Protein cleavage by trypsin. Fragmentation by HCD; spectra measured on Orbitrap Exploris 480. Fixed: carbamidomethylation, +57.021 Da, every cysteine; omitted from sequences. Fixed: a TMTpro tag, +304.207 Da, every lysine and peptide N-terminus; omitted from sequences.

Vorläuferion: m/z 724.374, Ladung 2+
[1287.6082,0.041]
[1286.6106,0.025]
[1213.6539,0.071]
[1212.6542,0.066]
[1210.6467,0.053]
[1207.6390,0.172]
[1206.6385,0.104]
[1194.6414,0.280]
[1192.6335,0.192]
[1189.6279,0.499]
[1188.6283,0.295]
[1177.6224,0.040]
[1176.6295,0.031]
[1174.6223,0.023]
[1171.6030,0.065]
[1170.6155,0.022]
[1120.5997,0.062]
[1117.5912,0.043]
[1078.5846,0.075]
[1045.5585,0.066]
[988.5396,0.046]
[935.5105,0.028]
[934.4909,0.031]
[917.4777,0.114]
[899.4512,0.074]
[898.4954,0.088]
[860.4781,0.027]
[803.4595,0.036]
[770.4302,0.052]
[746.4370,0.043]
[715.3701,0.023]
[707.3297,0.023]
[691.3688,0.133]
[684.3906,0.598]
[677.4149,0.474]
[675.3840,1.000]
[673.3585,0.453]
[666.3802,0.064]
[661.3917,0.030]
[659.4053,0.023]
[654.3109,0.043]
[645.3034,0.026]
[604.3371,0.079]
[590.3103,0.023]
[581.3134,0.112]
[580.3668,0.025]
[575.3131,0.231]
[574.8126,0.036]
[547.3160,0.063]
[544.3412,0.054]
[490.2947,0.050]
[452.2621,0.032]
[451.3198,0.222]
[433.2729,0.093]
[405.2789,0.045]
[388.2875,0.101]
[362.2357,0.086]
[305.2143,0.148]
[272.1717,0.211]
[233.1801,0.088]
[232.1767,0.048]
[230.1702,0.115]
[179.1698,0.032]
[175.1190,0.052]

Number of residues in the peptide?
A total of 9 residues.

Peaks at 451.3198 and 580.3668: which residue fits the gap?
Gap: 129.0470 | Match: glutamate (E) | Residue mass: 129.0426

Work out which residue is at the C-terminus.
Lysine, written K.

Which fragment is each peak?
451.3198 -> y1 +K, 580.3668 -> y2 +E, 677.4149 -> y3 +P, 362.2357 -> b1 +G, 433.2729 -> b2 +A, 490.2947 -> b3 +G, 547.3160 -> b4 +G, 604.3371 -> b5 +G, 659.4053 -> y3-H2O, 746.4370 -> y4-H3PO4, 803.4595 -> y5-H3PO4, 860.4781 -> y6-H3PO4, 988.5396 -> y8-H3PO4, 673.3585 -> b6-H3PO4, 899.4512 -> b8-H3PO4, 405.2789 -> a2, 675.3840 -> p-H3PO4++, 715.3701 -> p-H2O++, 305.2143 -> intact tag

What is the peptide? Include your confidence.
{"GAGGGS(ph)PEK": "99%"}